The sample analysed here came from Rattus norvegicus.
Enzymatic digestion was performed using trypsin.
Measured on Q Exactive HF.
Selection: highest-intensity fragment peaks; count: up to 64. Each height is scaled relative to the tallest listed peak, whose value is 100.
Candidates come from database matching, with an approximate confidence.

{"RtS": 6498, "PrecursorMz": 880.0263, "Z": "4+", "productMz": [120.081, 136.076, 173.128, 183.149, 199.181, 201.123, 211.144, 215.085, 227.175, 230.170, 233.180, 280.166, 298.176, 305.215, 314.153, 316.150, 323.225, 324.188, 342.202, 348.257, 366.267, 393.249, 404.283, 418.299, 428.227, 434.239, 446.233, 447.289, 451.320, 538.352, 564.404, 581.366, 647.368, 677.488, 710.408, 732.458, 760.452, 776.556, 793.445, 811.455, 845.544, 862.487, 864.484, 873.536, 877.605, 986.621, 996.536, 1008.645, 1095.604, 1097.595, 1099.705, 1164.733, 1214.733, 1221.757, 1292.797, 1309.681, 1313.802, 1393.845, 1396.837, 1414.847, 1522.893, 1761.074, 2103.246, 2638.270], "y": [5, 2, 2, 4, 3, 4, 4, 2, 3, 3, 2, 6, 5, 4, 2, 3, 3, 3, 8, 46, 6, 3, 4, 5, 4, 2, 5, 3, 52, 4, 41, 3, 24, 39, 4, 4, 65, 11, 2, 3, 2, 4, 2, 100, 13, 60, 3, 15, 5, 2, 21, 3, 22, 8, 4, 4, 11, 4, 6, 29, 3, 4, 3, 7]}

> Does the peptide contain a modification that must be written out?
Yes. Reportable: a TMTpro tag on the N-terminus and a TMTpro tag on K28.

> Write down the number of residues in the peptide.
28 residues.

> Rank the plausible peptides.
[+304.2071]-VQDLLLLDVTPLSLGIETAGGVMTVLIK[+304.2071] (99%)

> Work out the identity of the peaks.
y1+ 451.320
y2+ 564.404
y3+ 677.488
y4+ 776.556
y5+ 877.605
y6+ 1008.645
y8+ 1164.733
y9+ 1221.757
y10+ 1292.797
y11+ 1393.845
y12+ 1522.893
y18+ 2103.246
b1+ 404.283
b3+ 647.368
b4+ 760.452
b5+ 873.536
b6+ 986.621
b7+ 1099.705
b8+ 1214.733
b9+ 1313.802
b10+ 1414.847
b10-H2O+ 1396.837
a4+ 732.458
a5+ 845.544
VT-CO internal 173.128
PL-CO internal 183.149
LL-CO internal 199.181
VT internal 201.123
PL internal 211.144
LL internal 227.175
VTP-H2O internal 280.166
VTP internal 298.176
DVT internal 316.150
DLL internal 342.202
PLSLGI internal 581.366
whole tag 305.215

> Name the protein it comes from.
Heat shock cognate 71 kDa protein (Hspa8, P63018), residues 388 to 415; it is shared, with other genes numbering 5.